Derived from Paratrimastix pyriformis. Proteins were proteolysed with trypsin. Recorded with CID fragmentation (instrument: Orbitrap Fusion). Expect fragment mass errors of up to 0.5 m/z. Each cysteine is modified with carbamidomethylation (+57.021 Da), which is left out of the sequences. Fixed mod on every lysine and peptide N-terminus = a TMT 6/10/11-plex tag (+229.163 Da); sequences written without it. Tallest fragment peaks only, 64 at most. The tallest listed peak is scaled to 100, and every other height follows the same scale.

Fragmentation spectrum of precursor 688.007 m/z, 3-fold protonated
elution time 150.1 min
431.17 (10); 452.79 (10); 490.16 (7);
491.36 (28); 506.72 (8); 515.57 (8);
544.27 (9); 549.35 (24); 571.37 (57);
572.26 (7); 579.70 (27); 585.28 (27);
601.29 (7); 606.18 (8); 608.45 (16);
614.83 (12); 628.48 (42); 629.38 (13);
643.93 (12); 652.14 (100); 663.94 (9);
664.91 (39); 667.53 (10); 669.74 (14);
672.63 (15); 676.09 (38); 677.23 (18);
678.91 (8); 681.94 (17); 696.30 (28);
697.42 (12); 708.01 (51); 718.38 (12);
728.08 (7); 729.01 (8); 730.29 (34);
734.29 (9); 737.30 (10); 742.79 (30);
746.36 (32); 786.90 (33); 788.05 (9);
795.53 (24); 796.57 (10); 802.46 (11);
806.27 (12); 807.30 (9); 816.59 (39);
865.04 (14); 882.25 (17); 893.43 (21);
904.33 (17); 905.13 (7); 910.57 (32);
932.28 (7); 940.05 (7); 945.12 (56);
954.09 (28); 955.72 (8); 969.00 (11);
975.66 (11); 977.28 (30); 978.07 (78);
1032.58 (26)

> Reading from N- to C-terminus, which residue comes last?
Residue: histidine (H).

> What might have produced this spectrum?
1) LLDFWAGHSDLFMGSH 0.99

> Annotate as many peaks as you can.
431.17 → y4
506.72 → y9-H2O++
515.57 → y9++
544.27 → y10++
571.37 → b3
572.26 → b3 13C
579.70 → y11++
585.28 → b8++
718.38 → b4
746.36 → y13++
806.27 → y7
816.59 → b12++
882.25 → b13++
893.43 → y8
904.33 → b5
905.13 → b5 13C
910.57 → b14++
945.12 → b15-H2O++
954.09 → b15++
975.66 → b6
1032.58 → b7

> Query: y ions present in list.
y4, y7, y8, y9, y10, y11 and y13.

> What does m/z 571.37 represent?
The peak at m/z 571.37 is assigned to b3, which represents the first 3 residues (LLD), charge 1+.

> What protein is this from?
FACT complex subunit SPT16 N-terminal lobe domain-containing protein (PAPYR_13419, A0ABQ8U2G9), residues 32 to 47.

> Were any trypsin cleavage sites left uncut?
No, none.